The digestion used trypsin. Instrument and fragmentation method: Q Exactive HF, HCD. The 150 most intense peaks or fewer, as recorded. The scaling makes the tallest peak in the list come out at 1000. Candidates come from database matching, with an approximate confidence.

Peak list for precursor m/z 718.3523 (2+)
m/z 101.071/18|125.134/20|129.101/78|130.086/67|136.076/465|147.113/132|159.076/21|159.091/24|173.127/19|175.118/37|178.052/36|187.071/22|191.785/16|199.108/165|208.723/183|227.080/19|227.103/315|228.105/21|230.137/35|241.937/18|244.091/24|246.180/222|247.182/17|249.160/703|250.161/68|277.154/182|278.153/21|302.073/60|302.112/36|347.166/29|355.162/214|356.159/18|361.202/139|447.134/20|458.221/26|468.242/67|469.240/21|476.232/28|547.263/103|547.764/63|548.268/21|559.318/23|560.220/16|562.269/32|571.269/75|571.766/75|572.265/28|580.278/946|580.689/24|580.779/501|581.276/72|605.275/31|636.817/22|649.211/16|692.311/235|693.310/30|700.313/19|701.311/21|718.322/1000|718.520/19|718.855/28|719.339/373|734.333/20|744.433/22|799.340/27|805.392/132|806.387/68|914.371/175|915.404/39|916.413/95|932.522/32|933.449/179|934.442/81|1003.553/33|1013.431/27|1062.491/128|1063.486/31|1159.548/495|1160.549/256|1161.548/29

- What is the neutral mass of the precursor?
  The neutral mass is 1434.690 Da, from (m/z − 1.00728) × 2.

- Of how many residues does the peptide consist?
  Its length is 12 residues.

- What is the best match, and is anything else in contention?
  YLPEQLSEDDVK, probability 99%

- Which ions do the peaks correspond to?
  {"147.113": "y1", "246.180": "y2", "476.232": "y4", "605.275": "y5", "692.311": "y6", "805.392": "y7", "933.449": "y8", "1062.491": "y9", "1159.548": "y10", "580.278": "y10(2+)", "636.817": "y11(2+)", "277.154": "b2", "129.101": "y1-H2O", "130.086": "y1-NH3", "458.221": "y4-H2O", "571.269": "y10-H2O(2+)", "571.766": "y10-NH3(2+)", "249.160": "a2", "199.108": "internal-PE-CO", "227.103": "internal-PE", "355.162": "internal-PEQ", "447.134": "internal-SEDD", "468.242": "internal-LPEQ", "101.071": "imm. Q", "136.076": "imm. Y", "228.105": "internal-PE M+1", "247.182": "y2 M+1", "250.161": "a2 M+1", "572.265": "y10-NH3(2+) M+1", "580.779": "y10(2+) M+1", "581.276": "y10(2+) M+2", "693.310": "y6 M+1", "1063.486": "y9 M+1", "1160.549": "y10 M+1", "1161.548": "y10 M+2"}

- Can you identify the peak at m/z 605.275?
  The peak at m/z 605.275 belongs to y5, i.e. the last 5 residues (EDDVK), charge 1+.

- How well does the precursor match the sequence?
  Against the calculated m/z of 718.3512, the error is +1.5 ppm.

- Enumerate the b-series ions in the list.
  b2.

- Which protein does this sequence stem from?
  Aspartyl-tRNA amidotransferase (BSQ49_06545, A0A3Q8C9J4, Liquorilactobacillus hordei), residues 89 to 100.